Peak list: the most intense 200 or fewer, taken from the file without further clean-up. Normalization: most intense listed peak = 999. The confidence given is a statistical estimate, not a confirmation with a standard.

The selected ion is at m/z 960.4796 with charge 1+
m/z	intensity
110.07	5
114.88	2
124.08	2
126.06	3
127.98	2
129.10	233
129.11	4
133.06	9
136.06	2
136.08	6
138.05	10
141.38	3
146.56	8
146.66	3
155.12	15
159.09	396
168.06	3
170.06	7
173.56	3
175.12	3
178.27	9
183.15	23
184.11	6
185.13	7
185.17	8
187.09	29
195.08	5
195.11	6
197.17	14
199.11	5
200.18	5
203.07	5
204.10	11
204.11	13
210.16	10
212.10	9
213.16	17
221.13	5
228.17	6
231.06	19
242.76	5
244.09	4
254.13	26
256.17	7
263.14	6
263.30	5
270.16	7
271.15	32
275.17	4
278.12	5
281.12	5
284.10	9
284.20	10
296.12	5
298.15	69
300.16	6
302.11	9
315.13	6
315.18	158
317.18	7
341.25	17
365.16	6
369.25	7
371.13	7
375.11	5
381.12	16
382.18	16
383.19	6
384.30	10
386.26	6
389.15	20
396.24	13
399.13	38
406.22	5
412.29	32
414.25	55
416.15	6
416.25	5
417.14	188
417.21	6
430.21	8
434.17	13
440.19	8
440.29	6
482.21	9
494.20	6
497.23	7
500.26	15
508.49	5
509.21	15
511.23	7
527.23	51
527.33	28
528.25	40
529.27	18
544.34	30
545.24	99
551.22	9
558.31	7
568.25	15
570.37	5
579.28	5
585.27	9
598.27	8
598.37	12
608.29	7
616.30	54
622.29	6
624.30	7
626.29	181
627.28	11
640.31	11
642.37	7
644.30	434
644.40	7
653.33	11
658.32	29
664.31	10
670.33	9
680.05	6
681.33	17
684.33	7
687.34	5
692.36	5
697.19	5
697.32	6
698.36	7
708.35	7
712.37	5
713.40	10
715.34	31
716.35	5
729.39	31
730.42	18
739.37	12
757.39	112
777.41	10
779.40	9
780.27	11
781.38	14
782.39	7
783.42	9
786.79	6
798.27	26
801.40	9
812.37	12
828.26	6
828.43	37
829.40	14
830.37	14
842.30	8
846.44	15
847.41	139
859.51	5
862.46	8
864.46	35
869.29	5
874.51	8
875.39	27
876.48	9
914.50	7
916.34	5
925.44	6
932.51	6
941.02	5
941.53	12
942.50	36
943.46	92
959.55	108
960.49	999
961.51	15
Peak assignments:
y1 +N: 133.06
y2 +A: 204.10
y3 +I: 317.18
y4 +V: 416.25
y5 +K: 544.34
y6 +W: 730.42
b2 +DD: 231.06
b3 +W: 417.14
b4 +K: 545.24
b5 +V: 644.30
b6 +I: 757.39
b7 +A: 828.43
y6-NH3: 713.40
b4-H2O: 527.23
b5-H2O: 626.29
b5-NH3: 627.28
a2: 203.07
a3: 389.15
IA internal: 185.13
VI-CO internal: 185.17
KV-CO internal: 200.18
VI internal: 213.16
KV internal: 228.17
VIA internal: 284.20
DW internal: 302.11
WK internal: 315.18
KVI internal: 341.25
KVIA internal: 412.29
WKV internal: 414.25
DWK internal: 430.21
imm W: 159.09
Candidate: DDWKVIAN - confident, 99%
PTMs: none
Formula: C43H65N11O14
Theoretical neutral mass: 959.4712 Da
Backbone bonds with an ion: 6 of 7
Protein: Transcriptional activator Myb (MYB, P10242)
Protein positions: 61-68
Taxon: Homo sapiens
Measured neutral mass: 959.472 Da
Order taken from the database: none

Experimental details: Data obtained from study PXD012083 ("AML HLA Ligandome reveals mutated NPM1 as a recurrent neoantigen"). Sample source (organism): Homo sapiens. Conditions of this sample: clinical group: acute myeloid leukemia; extract: HLA-bound peptides (immunoprecipitation). No protease was added before measurement. Fragmentation method: HCD.